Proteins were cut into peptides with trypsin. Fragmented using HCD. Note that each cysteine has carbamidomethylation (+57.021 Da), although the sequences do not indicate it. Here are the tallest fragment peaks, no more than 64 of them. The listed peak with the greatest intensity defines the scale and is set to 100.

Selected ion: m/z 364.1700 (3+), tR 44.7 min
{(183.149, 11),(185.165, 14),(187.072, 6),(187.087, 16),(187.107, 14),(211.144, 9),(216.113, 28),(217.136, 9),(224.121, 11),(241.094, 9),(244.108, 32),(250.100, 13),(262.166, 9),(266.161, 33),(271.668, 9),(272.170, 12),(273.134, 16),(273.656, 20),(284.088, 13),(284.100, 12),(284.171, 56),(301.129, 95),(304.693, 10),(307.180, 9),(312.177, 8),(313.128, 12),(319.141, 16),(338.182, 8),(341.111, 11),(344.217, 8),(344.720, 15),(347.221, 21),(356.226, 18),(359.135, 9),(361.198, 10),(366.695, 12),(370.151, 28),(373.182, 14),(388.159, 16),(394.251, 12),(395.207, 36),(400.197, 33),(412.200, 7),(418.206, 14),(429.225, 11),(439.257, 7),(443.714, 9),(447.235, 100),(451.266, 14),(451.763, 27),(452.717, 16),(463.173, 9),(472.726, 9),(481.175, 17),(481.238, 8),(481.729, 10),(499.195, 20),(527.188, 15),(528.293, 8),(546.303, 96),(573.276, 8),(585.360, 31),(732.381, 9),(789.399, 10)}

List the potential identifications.
EGDGWVYHK (0.99)

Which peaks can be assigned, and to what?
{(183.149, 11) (unknown),(185.165, 14) (unknown),(187.072, 6) (b2),(187.087, 16) (unknown),(187.107, 14) (unknown),(211.144, 9) (unknown),(216.113, 28) (unknown),(217.136, 9) (unknown),(224.121, 11) (y3^2+),(241.094, 9) (unknown),(244.108, 32) (unknown),(250.100, 13) (unknown),(262.166, 9) (unknown),(266.161, 33) (y2-H2O),(271.668, 9) (unknown),(272.170, 12) (unknown),(273.134, 16) (unknown),(273.656, 20) (y4^2+),(284.088, 13) (b3-H2O),(284.100, 12) (unknown),(284.171, 56) (y2),(301.129, 95) (unknown),(304.693, 10) (unknown),(307.180, 9) (unknown),(312.177, 8) (unknown),(313.128, 12) (unknown),(319.141, 16) (unknown),(338.182, 8) (unknown),(341.111, 11) (b4-H2O),(344.217, 8) (unknown),(344.720, 15) (unknown),(347.221, 21) (unknown),(356.226, 18) (unknown),(359.135, 9) (internal DGW),(361.198, 10) (unknown),(366.695, 12) (y5^2+),(370.151, 28) (unknown),(373.182, 14) (unknown),(388.159, 16) (unknown),(394.251, 12) (unknown),(395.207, 36) (y6^2+),(400.197, 33) (internal VYH),(412.200, 7) (unknown),(418.206, 14) (unknown),(429.225, 11) (y3-H2O),(439.257, 7) (unknown),(443.714, 9) (y7-H2O^2+),(447.235, 100) (y3),(451.266, 14) (unknown),(451.763, 27) (unknown),(452.717, 16) (y7^2+),(463.173, 9) (unknown),(472.726, 9) (unknown),(481.175, 17) (unknown),(481.238, 8) (unknown),(481.729, 10) (unknown),(499.195, 20) (unknown),(527.188, 15) (b5-H2O),(528.293, 8) (y4-H2O),(546.303, 96) (y4),(573.276, 8) (unknown),(585.360, 31) (unknown),(732.381, 9) (y5),(789.399, 10) (y6)}

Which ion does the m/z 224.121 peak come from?
At m/z 224.121: y3^2+, corresponding to the last 3 residues (YHK), charge 2+.

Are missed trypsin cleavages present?
Zero missed sites.